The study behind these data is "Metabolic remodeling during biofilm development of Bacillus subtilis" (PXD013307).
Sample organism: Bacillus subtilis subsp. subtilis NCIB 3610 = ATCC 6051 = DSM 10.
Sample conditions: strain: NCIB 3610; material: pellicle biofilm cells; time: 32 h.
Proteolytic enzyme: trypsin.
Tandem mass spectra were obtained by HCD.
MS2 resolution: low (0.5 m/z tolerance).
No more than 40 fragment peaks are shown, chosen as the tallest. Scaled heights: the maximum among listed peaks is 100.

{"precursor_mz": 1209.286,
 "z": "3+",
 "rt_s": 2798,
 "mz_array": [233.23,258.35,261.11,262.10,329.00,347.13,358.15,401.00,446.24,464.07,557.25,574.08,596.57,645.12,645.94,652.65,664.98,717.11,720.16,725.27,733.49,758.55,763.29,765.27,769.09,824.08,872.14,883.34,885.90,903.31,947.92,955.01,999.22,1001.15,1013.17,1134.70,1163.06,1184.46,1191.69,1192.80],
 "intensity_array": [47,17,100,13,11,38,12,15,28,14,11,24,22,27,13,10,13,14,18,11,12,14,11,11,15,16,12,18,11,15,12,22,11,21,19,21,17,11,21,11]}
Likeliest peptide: LFIPGHHYQKDEVIQFADQTGDSLQLAQVAEK (90%)
Mods: none; Matched intensity: 43%; Bond coverage: 7 of 31; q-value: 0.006; Species: Bacillus subtilis; Residues the ladder does not order: L1-F2, I3-E12, V13-Q25, A30-K32
Marked peaks: y3 at 347.13, y4 at 446.24, y5 at 574.08, y6 at 645.12, y7 at 758.55, b2 at 261.11, b12^2 at 733.49, y5-17 at 557.25, a2 at 233.23, b20^2 or y11-17 at 1184.46, y6 13C at 645.94